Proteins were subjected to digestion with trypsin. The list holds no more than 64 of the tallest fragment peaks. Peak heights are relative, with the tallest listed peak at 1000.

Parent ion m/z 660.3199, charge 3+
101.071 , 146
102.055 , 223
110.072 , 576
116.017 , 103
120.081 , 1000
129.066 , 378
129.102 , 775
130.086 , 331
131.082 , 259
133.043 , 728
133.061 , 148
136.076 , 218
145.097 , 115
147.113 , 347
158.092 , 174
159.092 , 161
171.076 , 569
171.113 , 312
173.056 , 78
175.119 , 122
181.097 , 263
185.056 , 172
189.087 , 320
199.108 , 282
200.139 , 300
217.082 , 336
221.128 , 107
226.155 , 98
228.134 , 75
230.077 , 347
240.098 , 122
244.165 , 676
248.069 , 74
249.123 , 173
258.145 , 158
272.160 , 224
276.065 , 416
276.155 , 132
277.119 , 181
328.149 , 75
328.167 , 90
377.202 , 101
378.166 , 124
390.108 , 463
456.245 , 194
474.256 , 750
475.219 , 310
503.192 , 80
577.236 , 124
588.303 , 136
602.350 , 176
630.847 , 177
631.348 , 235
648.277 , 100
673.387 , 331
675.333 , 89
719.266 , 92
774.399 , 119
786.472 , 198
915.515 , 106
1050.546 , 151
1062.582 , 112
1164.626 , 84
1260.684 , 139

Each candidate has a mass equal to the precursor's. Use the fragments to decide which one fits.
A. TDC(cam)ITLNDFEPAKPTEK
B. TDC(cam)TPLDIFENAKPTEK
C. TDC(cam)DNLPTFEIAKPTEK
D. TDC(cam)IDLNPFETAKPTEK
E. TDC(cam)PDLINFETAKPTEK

C (TDC(cam)DNLPTFEIAKPTEK). The b and y ion matches total 7 for A, 7 for B, 13 for C, 8 for D and 8 for E.

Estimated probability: 99%
Fragment annotation: imm E at 102.055, imm F at 120.081, y1-H2O+ at 129.102, y1-NH3+ at 130.086, imm C(cam) at 133.043, y1+ at 147.113, a2+ at 189.087, b2+ at 217.082, y2-H2O+ at 258.145, y2+ at 276.155, internal PTE at 328.149, y3+ at 377.202, internal TFE at 378.166, internal C(cam)DN at 390.108, y4-H2O+ at 456.245, y4+ at 474.256, internal PTFE at 475.219, internal C(cam)DNL at 503.192, internal PTFEI at 588.303, y5+ at 602.350, y11++ at 630.847, y11++ 13C at 631.348, y6+ at 673.387, b6+ at 719.266, y7+ at 786.472, y8+ at 915.515, y9+ at 1062.582, y11+ at 1260.684